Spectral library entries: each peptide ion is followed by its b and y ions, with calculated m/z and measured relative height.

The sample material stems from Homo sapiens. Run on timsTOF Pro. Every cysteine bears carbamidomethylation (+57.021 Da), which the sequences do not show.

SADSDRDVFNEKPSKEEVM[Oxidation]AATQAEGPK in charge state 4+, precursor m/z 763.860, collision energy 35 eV
-----
274.103/72 (b3)
301.187/100 (y3)
365.690/36 (y7++)
374.149/18 (b7++)
423.683/71 (b8++)
430.230/32 (y4)
501.267/59 (y5)
510.245/41 (y10++)
629.325/37 (y6)
632.263/53 (b6)
682.807/71 (b12++)
730.373/49 (y7)
731.334/77 (b13++)
747.290/24 (b7)
774.850/44 (b14++)
801.410/42 (y8)
838.897/35 (b15++)
844.912/66 (y16++)
846.359/32 (b8)
872.447/48 (y9)
903.419/18 (b16++)
967.940/41 (b17++)
973.480/24 (y18++)
993.427/28 (b9)
1017.474/51 (b18++)
1019.483/12 (y10)
1030.502/57 (y19++)
1107.470/19 (b10)
1118.551/28 (y11)
1162.029/50 (b21++)
1236.513/41 (b11)
-----

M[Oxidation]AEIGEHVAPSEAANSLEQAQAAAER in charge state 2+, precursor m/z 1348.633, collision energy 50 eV
-----
517.273/98 (y5)
645.331/100 (y6)
784.329/76 (b7)
883.398/77 (b8)
954.435/61 (b9)
-----

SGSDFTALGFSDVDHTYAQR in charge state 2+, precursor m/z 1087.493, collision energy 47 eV
-----
303.178/71 (y2)
347.120/43 (b4)
374.215/100 (y3)
494.188/57 (b5)
537.278/94 (y4)
595.236/37 (b6)
638.326/68 (y5)
666.273/46 (b7)
775.385/43 (y6)
779.357/78 (b8)
983.447/12 (b10)
989.480/85 (y8)
1104.507/12 (y9)
1191.539/12 (y10)
1395.629/15 (y12)
-----

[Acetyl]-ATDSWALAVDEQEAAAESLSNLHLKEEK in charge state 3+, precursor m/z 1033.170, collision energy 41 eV
-----
215.103/51 (b2)
330.130/100 (b3)
417.162/60 (b4)
533.293/40 (y4)
603.241/40 (b5)
674.278/92 (b6)
713.880/45 (y12++)
783.436/23 (y6)
787.362/53 (b7)
858.399/58 (b8)
884.957/56 (y16++)
896.520/30 (y7)
948.987/22 (y17++)
957.468/42 (b9)
1013.508/97 (y18++)
1071.021/63 (y19++)
1097.595/45 (y9)
1120.556/40 (y20++)
1156.074/55 (y21++)
1212.616/39 (y22++)
1248.135/31 (y23++)
1297.711/43 (y11)
1341.174/24 (y24++)
1384.691/15 (y25++)
1639.865/28 (y15)
-----

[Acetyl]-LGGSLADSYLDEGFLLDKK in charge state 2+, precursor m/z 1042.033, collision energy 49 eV
-----
270.145/34 (b3)
275.208/43 (y2)
357.177/100 (b4)
390.235/16 (y3)
470.261/65 (b5)
503.319/18 (y4)
541.298/36 (b6)
616.403/45 (y5)
656.325/32 (b7)
743.357/38 (b8)
763.471/28 (y6)
820.493/24 (y7)
906.420/26 (b9)
949.535/17 (y8)
1019.504/15 (b10)
1064.562/33 (y9)
1134.531/32 (b11)
1177.646/29 (y10)
1320.595/9 (b13)
1340.710/7 (y11)
1427.742/17 (y12)
1542.769/29 (y13)
1613.806/20 (y14)
-----

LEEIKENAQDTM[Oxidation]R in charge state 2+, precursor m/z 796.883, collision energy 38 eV
-----
243.134/19 (b2)
372.177/100 (b3)
423.202/22 (y3)
485.261/28 (b4)
538.229/15 (y4)
613.356/17 (b5)
666.288/22 (y5)
737.325/10 (y6)
742.398/39 (b6)
851.368/19 (y7)
856.441/12 (b7)
927.478/21 (b8)
980.410/29 (y8)
1108.505/25 (y9)
-----

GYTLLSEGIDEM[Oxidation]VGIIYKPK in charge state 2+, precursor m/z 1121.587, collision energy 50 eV
-----
244.166/82 (y2)
322.140/51 (b3)
372.261/47 (y3)
435.224/53 (b4)
535.324/100 (y4)
548.308/100 (b5)
635.340/65 (b6)
648.408/63 (y5)
761.492/37 (y6)
764.383/41 (b7)
818.513/46 (y7)
917.582/53 (y8)
934.488/10 (b9)
1064.617/34 (y9)
1178.558/22 (b11)
1193.660/38 (y10)
1308.687/44 (y11)
1478.792/24 (y13)
-----

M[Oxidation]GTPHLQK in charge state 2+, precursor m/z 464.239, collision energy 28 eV
-----
388.255/29 (y3)
525.314/31 (y4)
540.224/35 (b5)
622.367/100 (y5)
653.308/29 (b6)
723.415/29 (y6)
780.436/43 (y7)
-----

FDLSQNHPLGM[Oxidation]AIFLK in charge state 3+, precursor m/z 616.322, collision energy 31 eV
-----
260.197/17 (y2)
263.103/66 (b2)
407.265/50 (y3)
421.693/73 (b7++)
571.823/64 (y10++)
628.790/42 (b11++)
628.845/49 (y11++)
692.874/39 (y12++)
705.320/17 (b6)
736.390/61 (y13++)
792.932/15 (y14++)
850.445/100 (y15++)
1005.580/26 (y9)
-----

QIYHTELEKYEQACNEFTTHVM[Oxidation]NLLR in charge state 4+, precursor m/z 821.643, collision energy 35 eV
-----
242.150/43 (b2)
405.213/58 (b3)
443.227/50 (b7++)
449.750/35 (y7++)
500.274/31 (y8++)
515.330/25 (y4)
542.272/85 (b4)
550.798/56 (y9++)
643.320/10 (b5)
662.365/37 (y5)
745.875/38 (y12++)
761.434/45 (y6)
772.362/75 (b6)
817.396/56 (b13++)
825.890/61 (y13++)
861.409/100 (y14++)
885.446/37 (b7)
898.493/49 (y7)
925.438/52 (y15++)
954.433/32 (b15++)
989.959/42 (y16++)
1014.489/46 (b8)
1018.955/11 (b16++)
1071.491/68 (y17++)
1100.588/21 (y9)
1256.602/53 (y20++)
1305.647/20 (b10)
-----

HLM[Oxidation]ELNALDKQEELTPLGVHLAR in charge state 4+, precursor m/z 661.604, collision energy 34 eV
-----
246.156/15 (y2)
248.653/12 (y4++)
251.150/15 (b2)
326.698/38 (y6++)
359.240/30 (y3)
383.240/20 (y7++)
398.186/14 (b3)
413.200/16 (b7++)
431.767/30 (y8++)
469.742/16 (b8++)
482.290/21 (y9++)
496.299/42 (y4)
527.228/12 (b4)
591.303/7 (b10++)
595.367/12 (y5)
603.354/16 (y11++)
640.312/12 (b5)
652.389/48 (y6)
655.332/9 (b11++)
667.875/13 (y12++)
719.853/20 (b12++)
754.355/24 (b6)
765.473/32 (y7)
784.375/17 (b13++)
795.952/15 (y14++)
825.392/21 (b7)
840.917/11 (b14++)
853.465/24 (y15++)
862.526/100 (y8)
891.441/10 (b15++)
910.007/7 (y16++)
938.476/10 (b8)
945.526/13 (y17++)
963.573/11 (y9)
996.509/6 (b17++)
1002.547/8 (y18++)
1053.503/24 (b9)
1074.554/11 (b19++)
1076.657/5 (y10)
1334.743/6 (y12)
-----

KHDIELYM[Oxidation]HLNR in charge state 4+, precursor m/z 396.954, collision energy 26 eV
-----
266.161/5 (b2)
270.156/40 (y4++)
289.162/49 (y2)
312.161/61 (b5++)
381.188/45 (b3)
402.246/100 (y3)
425.205/44 (y6++)
450.235/35 (b7++)
494.272/44 (b4)
539.305/94 (y4)
592.282/16 (b9++)
623.315/29 (b5)
686.340/40 (y5)
736.399/33 (b6)
849.404/21 (y6)
-----

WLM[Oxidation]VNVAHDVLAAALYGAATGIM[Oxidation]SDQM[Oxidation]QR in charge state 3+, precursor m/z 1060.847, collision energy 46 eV
-----
303.178/51 (y2)
447.206/36 (b3)
450.213/54 (y3)
578.271/46 (y4)
591.292/100 (b10++)
599.763/62 (y10++)
635.282/44 (y11++)
647.834/40 (b11++)
670.800/53 (y12++)
683.353/40 (b12++)
693.298/18 (y5)
699.311/44 (y13++)
718.871/60 (b13++)
754.390/85 (b14++)
759.386/15 (b6)
780.331/24 (y6)
780.843/48 (y14++)
810.932/33 (b15++)
892.464/35 (b16++)
920.974/44 (b17++)
927.366/32 (y7)
956.493/34 (b18++)
992.011/21 (b19++)
1040.450/32 (y8)
1097.471/28 (y9)
1181.577/18 (b10)
1198.519/52 (y10)
1269.556/57 (y11)
1302.135/46 (b25++)
1340.593/17 (y12)
1365.698/14 (b12)
1367.668/16 (y26++)
1397.615/7 (y13)
1436.735/15 (b13)
1560.678/9 (y14)
-----